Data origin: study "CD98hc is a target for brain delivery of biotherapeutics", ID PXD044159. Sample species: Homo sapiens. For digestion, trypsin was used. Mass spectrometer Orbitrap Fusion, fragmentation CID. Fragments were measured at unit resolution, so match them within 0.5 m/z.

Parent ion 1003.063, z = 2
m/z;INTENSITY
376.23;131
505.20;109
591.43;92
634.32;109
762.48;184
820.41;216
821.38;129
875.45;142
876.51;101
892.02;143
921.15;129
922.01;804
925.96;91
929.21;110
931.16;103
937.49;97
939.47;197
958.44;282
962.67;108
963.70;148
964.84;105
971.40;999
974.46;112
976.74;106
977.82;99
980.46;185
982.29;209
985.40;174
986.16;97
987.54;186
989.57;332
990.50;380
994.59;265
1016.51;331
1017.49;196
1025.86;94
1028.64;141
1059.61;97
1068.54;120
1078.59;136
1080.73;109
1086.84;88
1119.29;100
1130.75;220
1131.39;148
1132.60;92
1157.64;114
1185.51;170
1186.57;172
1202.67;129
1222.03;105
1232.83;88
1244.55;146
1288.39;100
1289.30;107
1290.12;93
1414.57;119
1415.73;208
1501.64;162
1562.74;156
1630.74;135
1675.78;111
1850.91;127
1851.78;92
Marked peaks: y1 376.23, y2 505.20, y3 634.32, y4 820.41, y6 1016.51, y7 1130.75, y10 1414.57, b3 591.43, b5 762.48, b6 875.45, b7 989.57, b9 1185.51, b7-H2O 971.40, b8-H2O 1068.54, y4 13C 821.38, b6 13C 876.51, y6 13C 1017.49
Candidate: (tmt)-TIFGNLNPVWEEK(tmt) - 99%
Molecular formula: C88[13C]8H147N19[15N]2O25
Theoretical neutral mass: 2004.1086 Da
Intensity explained: 34%
Cleavages seen: 8 of 12
Order not fixed by the main ion series: T1-F3, G4-N5, P8-V9